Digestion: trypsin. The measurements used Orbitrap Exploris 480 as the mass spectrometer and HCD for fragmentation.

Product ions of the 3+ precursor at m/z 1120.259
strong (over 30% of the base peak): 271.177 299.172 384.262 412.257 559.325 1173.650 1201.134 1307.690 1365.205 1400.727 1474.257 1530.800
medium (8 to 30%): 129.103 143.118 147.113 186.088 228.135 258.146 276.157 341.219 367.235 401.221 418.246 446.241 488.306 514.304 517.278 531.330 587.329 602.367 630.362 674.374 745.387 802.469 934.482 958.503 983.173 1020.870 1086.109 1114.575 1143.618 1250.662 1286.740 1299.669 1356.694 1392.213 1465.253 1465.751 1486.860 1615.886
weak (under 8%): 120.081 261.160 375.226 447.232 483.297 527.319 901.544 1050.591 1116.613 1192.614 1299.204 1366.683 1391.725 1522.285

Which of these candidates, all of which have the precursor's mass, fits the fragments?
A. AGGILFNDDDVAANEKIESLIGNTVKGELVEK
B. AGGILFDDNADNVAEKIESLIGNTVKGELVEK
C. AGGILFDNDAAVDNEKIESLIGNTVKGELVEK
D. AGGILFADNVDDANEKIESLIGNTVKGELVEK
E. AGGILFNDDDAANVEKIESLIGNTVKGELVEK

D = AGGILFADNVDDANEKIESLIGNTVKGELVEK. How many b and y ions match? 22 for A, 20 for B, 21 for C, 30 for D and 20 for E.

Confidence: firm
Peak assignments:
147.11 y(1)+
276.16 y(2)+
375.23 y(3)+
488.31 y(4)+
674.37 y(6)+
802.47 y(7)+
901.54 y(8)+
1116.61 y(10)+
1173.65 y(11)+
587.33 y(11)++
1286.74 y(12)+
1486.86 y(14)+
1615.89 y(15)+
1050.59 y(19)++
1086.11 y(20)++
1143.62 y(21)++
1201.13 y(22)++
1250.66 y(23)++
1307.69 y(24)++
1365.21 y(25)++
1400.73 y(26)++
1474.26 y(27)++
1530.80 y(28)++
186.09 b(3)+
299.17 b(4)+
412.26 b(5)+
559.33 b(6)+
630.36 b(7)+
745.39 b(8)+
958.50 b(10)+
129.10 y(1)-H2O+
258.15 y(2)-H2O+
1192.61 y(22)-NH3++
1356.69 y(25)-NH3++
1391.73 y(26)-H2O++
1392.21 y(26)-NH3++
1465.25 y(27)-H2O++
1465.75 y(27)-NH3++
1522.29 y(28)-NH3++
271.18 a(4)+
384.26 a(5)+
531.33 a(6)+
602.37 a(7)+
1114.58 parent-NH3+++
228.14 int. GGI
261.16 int. LF
341.22 int. GGIL
120.08 Imm-F